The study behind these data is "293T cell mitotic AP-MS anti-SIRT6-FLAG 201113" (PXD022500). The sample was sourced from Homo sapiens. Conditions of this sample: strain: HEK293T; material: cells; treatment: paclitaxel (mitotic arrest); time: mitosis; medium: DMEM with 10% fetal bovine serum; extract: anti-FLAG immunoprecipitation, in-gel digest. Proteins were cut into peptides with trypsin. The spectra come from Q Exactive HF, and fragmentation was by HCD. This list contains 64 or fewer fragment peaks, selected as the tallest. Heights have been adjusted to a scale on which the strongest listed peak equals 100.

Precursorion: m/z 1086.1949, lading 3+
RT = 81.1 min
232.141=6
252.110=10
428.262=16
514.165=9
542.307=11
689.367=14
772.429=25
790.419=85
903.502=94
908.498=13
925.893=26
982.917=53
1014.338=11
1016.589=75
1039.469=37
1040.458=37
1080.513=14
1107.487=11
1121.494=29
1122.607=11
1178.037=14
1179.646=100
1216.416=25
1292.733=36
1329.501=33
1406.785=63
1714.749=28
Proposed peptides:
  C[Pyro-carbamidomethyl]TASEETDHSDLLGTLHNLYLITFNPVGR (70%)
Precursor neutral mass: 3255.563 Da
Annotation:
m/z 1179.646: y10
m/z 903.502: y8
m/z 790.419: y7
m/z 1016.589: y9
m/z 1406.785: y12
m/z 982.917: b18++
m/z 1039.469: b19++
m/z 1292.733: y11
m/z 1329.501: b12
m/z 925.893: b17++
m/z 1216.416: b11
m/z 772.429: y13++
m/z 428.262: y4
m/z 689.367: y6
m/z 1080.513: parent-NH3+++
m/z 1014.338: b9
m/z 542.307: y5
m/z 252.110: internal-HN
m/z 514.165: b5-H2O
m/z 232.141: y2